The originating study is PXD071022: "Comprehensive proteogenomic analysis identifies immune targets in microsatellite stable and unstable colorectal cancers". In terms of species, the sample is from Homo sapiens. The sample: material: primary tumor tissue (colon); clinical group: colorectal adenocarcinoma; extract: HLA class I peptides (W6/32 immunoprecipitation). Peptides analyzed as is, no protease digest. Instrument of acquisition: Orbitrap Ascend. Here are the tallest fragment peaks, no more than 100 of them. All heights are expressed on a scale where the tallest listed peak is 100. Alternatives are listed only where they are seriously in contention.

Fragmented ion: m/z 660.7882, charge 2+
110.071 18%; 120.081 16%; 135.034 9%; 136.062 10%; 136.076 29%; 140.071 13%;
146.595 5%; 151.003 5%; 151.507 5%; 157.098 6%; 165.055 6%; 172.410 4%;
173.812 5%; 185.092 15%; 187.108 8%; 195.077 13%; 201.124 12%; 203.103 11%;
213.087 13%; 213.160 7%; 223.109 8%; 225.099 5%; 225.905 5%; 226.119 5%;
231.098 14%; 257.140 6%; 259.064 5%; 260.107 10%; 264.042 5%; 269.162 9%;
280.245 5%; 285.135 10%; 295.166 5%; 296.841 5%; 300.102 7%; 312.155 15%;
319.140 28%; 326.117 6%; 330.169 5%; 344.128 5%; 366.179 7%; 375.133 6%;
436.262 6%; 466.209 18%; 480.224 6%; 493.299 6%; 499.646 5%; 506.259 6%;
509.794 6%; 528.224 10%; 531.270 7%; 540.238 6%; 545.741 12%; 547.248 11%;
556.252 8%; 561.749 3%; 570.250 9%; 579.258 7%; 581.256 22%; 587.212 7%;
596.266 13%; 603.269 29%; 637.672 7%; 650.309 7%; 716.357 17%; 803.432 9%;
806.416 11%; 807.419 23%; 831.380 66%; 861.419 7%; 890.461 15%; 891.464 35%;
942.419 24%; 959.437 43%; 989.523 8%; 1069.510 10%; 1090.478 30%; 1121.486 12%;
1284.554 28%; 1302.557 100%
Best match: ETMQDIHFHY (0.99)
Mods: none
Chemical formula: C59H81N15O18S
Monoisotopic mass: 1319.5605 Da
Precursor error: +1.0 ppm
Share of listed intensity explained: 45%
Cleavages seen: 9 of 9
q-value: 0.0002
Annotation:
| m/z | ion |
|---|---|
| 319.14 | y(2) |
| 466.21 | y(3) |
| 603.27 | y(4) |
| 716.36 | y(5) |
| 831.38 | y(6) |
| 959.44 | y(7) |
| 480.22 | y(7)++ |
| 1090.48 | y(8) |
| 545.74 | y(8)++ |
| 596.27 | y(9)++ |
| 231.10 | b(2) |
| 570.25 | b(9)++ |
| 942.42 | y(7)-NH3 |
| 213.09 | b(2)-H2O |
| 344.13 | b(3)-H2O |
| 587.21 | b(5)-H2O |
| 1121.49 | b(9)-H2O |
| 203.10 | a(2) |
| 257.14 | internal HF-CO |
| 260.11 | internal MQ |
| 285.14 | internal HF |
| 366.18 | internal DIH |
| 375.13 | internal MQD |
| 110.07 | imm. H |
| 120.08 | imm. F |
| 136.08 | imm. Y |